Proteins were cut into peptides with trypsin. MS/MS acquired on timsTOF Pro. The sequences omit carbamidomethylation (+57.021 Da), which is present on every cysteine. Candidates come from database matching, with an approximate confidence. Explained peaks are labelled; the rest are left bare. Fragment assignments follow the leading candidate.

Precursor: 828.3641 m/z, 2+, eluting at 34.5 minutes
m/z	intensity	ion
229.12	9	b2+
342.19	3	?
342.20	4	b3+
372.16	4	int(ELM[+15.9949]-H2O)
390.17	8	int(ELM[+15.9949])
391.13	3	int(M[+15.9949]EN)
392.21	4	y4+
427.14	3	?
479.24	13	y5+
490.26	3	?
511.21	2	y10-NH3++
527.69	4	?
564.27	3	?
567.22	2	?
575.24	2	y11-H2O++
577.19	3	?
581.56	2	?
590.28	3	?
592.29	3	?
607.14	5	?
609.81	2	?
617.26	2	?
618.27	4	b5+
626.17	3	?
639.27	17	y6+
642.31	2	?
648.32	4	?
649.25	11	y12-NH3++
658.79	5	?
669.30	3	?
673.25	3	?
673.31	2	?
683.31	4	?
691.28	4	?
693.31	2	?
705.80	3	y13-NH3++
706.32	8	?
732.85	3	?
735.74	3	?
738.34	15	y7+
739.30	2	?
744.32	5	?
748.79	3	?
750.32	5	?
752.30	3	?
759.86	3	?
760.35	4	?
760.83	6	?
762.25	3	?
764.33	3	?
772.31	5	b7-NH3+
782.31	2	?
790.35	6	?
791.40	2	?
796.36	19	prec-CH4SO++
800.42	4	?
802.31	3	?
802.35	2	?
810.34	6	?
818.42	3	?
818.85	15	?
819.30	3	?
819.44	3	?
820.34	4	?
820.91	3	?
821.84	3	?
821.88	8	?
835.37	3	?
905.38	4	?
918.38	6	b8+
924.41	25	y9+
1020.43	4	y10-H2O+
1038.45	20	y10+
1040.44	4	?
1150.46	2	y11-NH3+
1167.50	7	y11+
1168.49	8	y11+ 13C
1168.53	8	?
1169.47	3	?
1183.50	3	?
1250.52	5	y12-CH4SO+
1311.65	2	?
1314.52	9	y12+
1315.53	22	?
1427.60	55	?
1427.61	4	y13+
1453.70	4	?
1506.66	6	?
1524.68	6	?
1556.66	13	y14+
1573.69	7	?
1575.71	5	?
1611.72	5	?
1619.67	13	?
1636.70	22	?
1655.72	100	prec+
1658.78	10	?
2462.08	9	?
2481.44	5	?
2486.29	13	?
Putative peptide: VELM[+15.9949]ENGEVCSSASK, 99%
Formula: C65H110N18O28S2
Monoisotopic mass: 1654.7178 Da
Mass error: -2.5 ppm
Intensity explained: 45%
Bonds covered: 10 of 14
Precursor neutral mass: 1654.714 Da
Residues the ladder does not order: G7-E8, S12-K15